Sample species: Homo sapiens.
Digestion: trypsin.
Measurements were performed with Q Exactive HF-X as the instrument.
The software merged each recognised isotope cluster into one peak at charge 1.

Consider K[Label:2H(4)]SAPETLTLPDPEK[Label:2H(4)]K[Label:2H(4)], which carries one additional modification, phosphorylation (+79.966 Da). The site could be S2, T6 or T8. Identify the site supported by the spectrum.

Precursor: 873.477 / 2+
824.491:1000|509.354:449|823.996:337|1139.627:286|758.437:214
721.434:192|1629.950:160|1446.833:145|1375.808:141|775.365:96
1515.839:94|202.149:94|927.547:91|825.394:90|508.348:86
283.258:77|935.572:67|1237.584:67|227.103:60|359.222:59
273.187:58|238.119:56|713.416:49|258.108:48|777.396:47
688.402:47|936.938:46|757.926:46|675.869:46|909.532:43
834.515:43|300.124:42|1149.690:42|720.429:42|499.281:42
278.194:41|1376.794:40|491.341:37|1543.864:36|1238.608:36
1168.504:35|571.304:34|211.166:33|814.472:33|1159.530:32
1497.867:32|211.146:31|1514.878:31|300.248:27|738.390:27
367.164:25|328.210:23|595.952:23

With the modification at S2, the peptide reads K[Label:2H(4)]S[Phospho]APETLTLPDPEK[Label:2H(4)]K[Label:2H(4)]. Checked against y12^2+ at 688.402, y12 at 1375.808 and y13 at 1446.833: S2 fits, no fit for T6. There is a fit between y8 at 935.572, y12 at 1375.808 and y13 at 1446.833 and S2, and none between y8 at 935.572, y12 at 1375.808 and y13 at 1446.833 and T8.

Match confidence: near certain
Fragment ions:
prec-H3PO4^2+: 824.49
y4: 509.35
b11-H3PO4: 1139.63
y14-H3PO4^2+: 758.44
y6: 721.43
y13: 1446.83
y12: 1375.81
y14-H3PO4: 1515.84
b2-H3PO4: 202.15
b9-H3PO4: 927.55
y2: 283.26
y8: 935.57
b11: 1237.58
internal-PE: 227.10
internal-PEK[Label:2H(4)]: 359.22
b3-H3PO4: 273.19
b7-H3PO4: 713.42
y12^2+: 688.40
y7: 834.52
b2: 300.12
y10: 1149.69
b5-H3PO4: 499.28
y4-H2O: 491.34
internal-PDPEK[Label:2H(4)]: 571.30
b8-H3PO4: 814.47
b14-H3PO4: 1497.87
internal-LP: 211.15